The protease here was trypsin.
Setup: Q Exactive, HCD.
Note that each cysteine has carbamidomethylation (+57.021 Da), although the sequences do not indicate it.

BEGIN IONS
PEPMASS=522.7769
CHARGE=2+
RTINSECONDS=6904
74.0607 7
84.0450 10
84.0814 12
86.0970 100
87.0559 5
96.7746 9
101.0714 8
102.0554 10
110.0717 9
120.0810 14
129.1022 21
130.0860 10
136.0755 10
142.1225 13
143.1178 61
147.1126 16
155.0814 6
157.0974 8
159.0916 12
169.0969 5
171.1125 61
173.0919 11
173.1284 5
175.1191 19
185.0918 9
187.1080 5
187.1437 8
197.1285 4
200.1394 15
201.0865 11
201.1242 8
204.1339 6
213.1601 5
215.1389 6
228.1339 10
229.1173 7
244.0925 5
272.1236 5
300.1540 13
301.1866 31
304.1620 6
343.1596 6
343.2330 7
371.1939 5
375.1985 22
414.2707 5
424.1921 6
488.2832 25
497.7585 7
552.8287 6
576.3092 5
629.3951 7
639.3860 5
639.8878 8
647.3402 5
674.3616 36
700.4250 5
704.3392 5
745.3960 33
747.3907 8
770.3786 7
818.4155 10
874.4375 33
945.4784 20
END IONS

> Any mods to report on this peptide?
No, none.

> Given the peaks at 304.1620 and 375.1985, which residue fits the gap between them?
A residue mass of 71.0371, that of alanine (A), matches the observed gap of 71.0365.

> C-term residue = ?
Arginine [R].

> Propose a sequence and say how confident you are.
1) VAEAWLAER | confident

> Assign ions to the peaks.
- 84.0450: Imm-E-H2O
- 86.0970: Imm-L/I
- 102.0554: Imm-E
- 143.1178: a2
- 159.0916: Imm-W
- 171.1125: b2
- 173.0919: internal-AE-CO
- 175.1191: y1
- 201.0865: internal-AE
- 272.1236: internal-AEA
- 300.1540: b3
- 304.1620: y2
- 371.1939: b4
- 375.1985: y3
- 488.2832: y4
- 674.3616: y5
- 745.3960: y6
- 874.4375: y7
- 945.4784: y8

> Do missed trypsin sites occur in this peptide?
Count: 0.